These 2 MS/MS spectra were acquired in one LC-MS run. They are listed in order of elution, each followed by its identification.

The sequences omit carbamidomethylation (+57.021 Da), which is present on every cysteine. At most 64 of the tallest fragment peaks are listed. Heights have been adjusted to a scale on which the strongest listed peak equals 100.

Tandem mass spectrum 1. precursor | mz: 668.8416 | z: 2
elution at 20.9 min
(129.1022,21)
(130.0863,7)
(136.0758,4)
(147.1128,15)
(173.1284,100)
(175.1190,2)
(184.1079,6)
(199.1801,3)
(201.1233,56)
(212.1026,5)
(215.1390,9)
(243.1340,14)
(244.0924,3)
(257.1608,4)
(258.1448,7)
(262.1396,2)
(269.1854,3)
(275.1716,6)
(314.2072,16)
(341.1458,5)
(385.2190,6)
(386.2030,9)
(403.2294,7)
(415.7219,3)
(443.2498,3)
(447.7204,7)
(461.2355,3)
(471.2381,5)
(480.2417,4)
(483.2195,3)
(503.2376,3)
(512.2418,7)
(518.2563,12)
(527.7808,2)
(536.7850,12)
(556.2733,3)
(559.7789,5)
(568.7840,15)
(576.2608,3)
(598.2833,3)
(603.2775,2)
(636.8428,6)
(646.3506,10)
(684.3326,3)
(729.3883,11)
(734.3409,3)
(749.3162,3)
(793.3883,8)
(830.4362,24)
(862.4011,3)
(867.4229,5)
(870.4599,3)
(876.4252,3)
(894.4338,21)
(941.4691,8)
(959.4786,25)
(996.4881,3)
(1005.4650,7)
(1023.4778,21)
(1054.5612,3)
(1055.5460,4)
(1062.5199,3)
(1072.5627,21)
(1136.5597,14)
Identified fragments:
m/z 129.1022: y1-H2O
m/z 130.0863: y1-NH3
m/z 147.1128: y1
m/z 173.1284: a2
m/z 201.1233: b2
m/z 215.1390: IE-CO internal
m/z 243.1340: IE internal
m/z 244.0924: DQ internal
m/z 257.1608: y2-H2O
m/z 258.1448: y2-NH3
m/z 275.1716: y2
m/z 314.2072: b3
m/z 385.2190: y3-H2O
m/z 386.2030: y3-NH3
m/z 403.2294: y3
m/z 415.7219: y7-CH4SO++
m/z 443.2498: b4
m/z 447.7204: y7++
m/z 480.2417: y8-CH4SO++
m/z 503.2376: y8-H2O++
m/z 512.2418: y8++
m/z 518.2563: y4
m/z 536.7850: y9-CH4SO++
m/z 559.7789: y9-H2O++
m/z 568.7840: y9++
m/z 636.8428: precursor-CH4SO++
m/z 646.3506: y5
m/z 729.3883: y6-CH4SO
m/z 793.3883: y6
m/z 830.4362: y7-CH4SO
m/z 870.4599: b8-CH4SO
m/z 876.4252: y7-H2O
m/z 894.4338: y7
m/z 959.4786: y8-CH4SO
m/z 1005.4650: y8-H2O
m/z 1023.4778: y8
m/z 1062.5199: b9
m/z 1072.5627: y9-CH4SO
m/z 1136.5597: y9
Call: SIIETM[Oxidation]KDQQK (secure)

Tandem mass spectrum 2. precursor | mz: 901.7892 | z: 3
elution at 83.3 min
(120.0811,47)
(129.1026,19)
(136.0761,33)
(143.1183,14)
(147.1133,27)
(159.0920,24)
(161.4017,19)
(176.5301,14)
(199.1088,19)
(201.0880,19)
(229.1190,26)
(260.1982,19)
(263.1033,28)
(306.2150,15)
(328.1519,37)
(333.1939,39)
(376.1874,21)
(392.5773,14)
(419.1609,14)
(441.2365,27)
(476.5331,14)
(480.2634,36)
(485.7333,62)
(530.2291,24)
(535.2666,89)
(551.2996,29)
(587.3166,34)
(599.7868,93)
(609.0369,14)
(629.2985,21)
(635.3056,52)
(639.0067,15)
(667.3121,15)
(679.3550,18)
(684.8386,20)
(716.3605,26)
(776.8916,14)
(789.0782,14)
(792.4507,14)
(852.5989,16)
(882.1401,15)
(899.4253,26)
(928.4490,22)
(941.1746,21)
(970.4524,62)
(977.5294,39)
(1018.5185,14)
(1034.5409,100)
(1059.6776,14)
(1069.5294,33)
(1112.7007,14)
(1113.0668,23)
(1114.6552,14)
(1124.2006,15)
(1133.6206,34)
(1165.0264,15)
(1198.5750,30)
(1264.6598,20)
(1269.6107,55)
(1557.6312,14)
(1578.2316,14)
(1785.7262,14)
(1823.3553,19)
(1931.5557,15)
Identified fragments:
m/z 120.0811: immonium F
m/z 129.1026: y1-H2O
m/z 147.1133: y1
m/z 159.0920: immonium W
m/z 199.1088: b2
m/z 201.0880: EA internal
m/z 229.1190: VE internal
m/z 328.1519: b3
m/z 333.1939: y2
m/z 441.2365: b4
m/z 480.2634: y3
m/z 530.2291: PMTEA internal
m/z 551.2996: y4
m/z 629.2985: PMTEAV internal
m/z 679.3550: y5
m/z 792.4507: y6
m/z 899.4253: b8
m/z 970.4524: b9
m/z 977.5294: y8
m/z 1034.5409: y9
m/z 1069.5294: b10
m/z 1133.6206: y10
m/z 1198.5750: b11
m/z 1264.6598: y11
m/z 1269.6107: b12
Call: TPEIPMTEAVEAVAMVGGQLQAFWK (secure)

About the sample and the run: Taxonomy: Homo sapiens. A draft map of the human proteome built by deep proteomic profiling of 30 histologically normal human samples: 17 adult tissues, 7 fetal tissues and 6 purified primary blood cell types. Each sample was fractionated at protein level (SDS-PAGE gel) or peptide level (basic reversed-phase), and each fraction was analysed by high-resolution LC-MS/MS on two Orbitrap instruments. Experimental condition: clinical group: histologically normal; time: adult; material: natural killer cells; extract: SDS-PAGE gel protein fractionation; method: gel fractionation, LTQ Orbitrap Elite; fraction: 09. The digesting enzyme was trypsin. Tandem mass spectra were obtained by HCD.